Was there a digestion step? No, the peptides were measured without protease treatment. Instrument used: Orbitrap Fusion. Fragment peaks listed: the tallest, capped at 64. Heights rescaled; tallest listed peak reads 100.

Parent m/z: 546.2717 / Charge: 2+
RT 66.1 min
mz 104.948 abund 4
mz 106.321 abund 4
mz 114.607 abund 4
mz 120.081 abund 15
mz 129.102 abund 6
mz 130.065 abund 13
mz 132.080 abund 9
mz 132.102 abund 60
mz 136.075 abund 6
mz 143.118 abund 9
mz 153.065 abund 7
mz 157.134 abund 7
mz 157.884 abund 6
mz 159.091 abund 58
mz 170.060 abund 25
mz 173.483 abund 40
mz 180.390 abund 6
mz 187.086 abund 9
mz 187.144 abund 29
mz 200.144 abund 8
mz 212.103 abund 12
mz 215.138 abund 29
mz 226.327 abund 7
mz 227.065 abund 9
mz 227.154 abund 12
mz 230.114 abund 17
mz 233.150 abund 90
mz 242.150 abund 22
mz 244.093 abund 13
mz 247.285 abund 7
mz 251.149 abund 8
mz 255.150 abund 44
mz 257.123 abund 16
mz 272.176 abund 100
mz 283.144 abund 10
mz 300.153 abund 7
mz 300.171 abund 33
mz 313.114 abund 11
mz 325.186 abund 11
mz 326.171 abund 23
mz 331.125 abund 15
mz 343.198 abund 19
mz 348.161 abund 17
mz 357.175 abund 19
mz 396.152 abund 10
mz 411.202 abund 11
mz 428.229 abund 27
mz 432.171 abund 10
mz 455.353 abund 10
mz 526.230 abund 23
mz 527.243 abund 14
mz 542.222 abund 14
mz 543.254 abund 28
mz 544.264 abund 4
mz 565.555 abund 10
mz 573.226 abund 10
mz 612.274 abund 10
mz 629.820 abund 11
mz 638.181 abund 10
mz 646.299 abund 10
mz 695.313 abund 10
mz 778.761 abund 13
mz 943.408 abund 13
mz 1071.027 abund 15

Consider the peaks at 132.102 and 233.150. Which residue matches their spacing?
The spacing of 101.048 matches threonine (T), whose residue mass is 101.048.

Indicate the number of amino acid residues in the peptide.
Peptide length = 9 residues.

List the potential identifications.
WLQDSTQTL, probability 98%

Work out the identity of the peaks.
- a2, 272.176
- y2, 233.150
- y1, 132.102
- imm W, 159.091
- b2, 300.171
- y2-H2O, 215.138
- b4, 543.254
- b3, 428.229
- b4-NH3, 526.230
- int. LQ, 242.150
- y3-H2O, 343.198
- int. LQD, 357.175
- int. TQ, 230.114
- int. QDS, 331.125
- b8-NH3, 943.408
- int. QD, 244.093
- int. TQ-H2O, 212.103
- int. QDS-H2O, 313.114
- b3-NH3, 411.202
- int. QDST, 432.171
- b5-H2O, 612.274
- y6-H2O, 646.299

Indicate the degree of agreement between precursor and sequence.
The deviation from the calculated m/z of 546.2720 is -0.6 ppm.

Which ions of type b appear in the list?
b2, b3 and b4.

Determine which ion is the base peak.
Ion a2 is the peak at m/z 272.176: the first 2 residues (WL), charge 1+, minus CO.